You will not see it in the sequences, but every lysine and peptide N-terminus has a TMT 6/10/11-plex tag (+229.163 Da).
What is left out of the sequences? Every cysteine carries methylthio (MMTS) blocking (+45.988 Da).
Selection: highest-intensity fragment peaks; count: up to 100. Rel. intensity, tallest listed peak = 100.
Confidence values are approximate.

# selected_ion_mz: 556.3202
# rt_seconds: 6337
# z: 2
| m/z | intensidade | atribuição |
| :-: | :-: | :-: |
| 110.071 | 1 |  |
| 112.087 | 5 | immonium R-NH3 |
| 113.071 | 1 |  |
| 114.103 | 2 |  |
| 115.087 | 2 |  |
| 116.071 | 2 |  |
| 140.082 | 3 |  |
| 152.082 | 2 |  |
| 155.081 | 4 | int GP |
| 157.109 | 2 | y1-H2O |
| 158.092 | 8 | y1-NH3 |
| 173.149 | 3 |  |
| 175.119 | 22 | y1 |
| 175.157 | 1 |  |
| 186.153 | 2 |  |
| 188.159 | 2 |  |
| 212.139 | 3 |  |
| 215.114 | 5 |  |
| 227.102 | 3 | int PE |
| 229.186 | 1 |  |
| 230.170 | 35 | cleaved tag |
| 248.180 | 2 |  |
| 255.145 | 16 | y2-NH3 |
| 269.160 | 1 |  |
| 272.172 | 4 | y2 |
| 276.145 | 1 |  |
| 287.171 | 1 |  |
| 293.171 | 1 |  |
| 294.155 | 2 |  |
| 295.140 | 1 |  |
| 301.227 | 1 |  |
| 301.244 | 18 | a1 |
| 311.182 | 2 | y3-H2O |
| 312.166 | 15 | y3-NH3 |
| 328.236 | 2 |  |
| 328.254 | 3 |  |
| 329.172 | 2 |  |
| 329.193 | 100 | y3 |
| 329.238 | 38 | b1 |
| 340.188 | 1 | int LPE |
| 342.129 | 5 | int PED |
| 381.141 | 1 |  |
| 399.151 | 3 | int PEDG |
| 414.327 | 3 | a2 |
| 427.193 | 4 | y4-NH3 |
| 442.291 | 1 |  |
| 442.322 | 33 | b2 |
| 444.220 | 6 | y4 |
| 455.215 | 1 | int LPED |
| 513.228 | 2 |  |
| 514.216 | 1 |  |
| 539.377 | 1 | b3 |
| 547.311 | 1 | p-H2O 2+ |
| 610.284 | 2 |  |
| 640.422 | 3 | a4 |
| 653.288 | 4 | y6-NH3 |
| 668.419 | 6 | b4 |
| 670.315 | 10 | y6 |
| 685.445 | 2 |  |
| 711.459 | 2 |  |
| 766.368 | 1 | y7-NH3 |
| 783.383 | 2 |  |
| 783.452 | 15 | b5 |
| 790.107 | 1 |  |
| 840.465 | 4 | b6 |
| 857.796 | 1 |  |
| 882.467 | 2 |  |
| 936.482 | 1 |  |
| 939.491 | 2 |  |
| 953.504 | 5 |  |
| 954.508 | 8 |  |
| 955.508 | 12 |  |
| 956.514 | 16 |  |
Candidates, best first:
1) VLPEDGPR, near certain, 99%
Mods: only the fixed ones | Calculated monoisotopic mass: 1110.6236 Da | Share of listed intensity explained: 77% | Bonds covered: 7 of 7 | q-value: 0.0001 | Neutral mass: 1110.626 Da | Order taken from the database: none

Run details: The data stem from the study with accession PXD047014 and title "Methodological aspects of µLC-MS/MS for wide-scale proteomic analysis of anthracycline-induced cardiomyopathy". Species sampled: Oryctolagus cuniculus. Experimental condition: strain: New Zealand White; material: left ventricular myocardium; tmt channels: daunorubicin-treated and saline control, 3 animals each. The protein sample was treated with trypsin for digestion. The mass spectrometer used was Q Exactive, with HCD as the fragmentation method.